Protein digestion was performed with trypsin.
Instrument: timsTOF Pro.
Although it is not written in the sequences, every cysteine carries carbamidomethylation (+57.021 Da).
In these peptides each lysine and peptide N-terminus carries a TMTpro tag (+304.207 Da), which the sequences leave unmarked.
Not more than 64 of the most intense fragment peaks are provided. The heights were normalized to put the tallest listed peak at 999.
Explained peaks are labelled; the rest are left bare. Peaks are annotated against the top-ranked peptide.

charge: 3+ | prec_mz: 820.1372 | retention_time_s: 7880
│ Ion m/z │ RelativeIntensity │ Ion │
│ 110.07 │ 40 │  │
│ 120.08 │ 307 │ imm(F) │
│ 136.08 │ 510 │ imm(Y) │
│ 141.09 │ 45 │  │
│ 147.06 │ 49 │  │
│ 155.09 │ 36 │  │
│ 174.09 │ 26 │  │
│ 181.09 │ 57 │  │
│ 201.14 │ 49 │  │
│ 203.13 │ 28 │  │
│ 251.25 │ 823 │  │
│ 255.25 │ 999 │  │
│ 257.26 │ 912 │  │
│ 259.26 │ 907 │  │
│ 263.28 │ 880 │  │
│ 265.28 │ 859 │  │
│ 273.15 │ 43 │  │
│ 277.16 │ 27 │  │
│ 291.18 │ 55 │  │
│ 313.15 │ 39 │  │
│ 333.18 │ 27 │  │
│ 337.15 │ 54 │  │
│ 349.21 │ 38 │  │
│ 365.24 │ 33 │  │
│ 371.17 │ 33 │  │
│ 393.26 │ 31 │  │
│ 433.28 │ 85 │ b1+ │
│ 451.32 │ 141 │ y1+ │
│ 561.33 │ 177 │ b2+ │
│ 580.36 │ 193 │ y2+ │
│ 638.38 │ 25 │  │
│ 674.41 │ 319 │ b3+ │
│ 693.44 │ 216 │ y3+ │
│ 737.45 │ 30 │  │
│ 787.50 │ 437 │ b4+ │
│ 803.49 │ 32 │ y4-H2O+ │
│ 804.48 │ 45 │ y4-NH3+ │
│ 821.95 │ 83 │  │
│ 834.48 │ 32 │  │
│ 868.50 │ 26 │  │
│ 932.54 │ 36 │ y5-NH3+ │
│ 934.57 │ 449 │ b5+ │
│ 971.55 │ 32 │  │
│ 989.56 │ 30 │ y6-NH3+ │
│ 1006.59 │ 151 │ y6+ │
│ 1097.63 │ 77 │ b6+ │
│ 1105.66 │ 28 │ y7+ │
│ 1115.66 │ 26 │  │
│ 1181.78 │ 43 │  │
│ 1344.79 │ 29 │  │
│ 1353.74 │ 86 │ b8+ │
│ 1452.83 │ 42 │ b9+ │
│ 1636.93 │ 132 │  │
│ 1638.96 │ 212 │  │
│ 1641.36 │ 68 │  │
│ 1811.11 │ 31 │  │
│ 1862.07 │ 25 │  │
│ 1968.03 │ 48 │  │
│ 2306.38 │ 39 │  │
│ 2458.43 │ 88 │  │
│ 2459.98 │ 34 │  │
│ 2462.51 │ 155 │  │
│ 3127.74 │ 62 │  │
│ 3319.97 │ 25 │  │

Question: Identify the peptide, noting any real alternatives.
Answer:
1. QQILFYQQVGQQLEK (0.99)

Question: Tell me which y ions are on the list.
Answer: y1, y2, y3, y6 and y7.

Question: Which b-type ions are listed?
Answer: b1, b2, b3, b4, b5, b6, b8 and b9.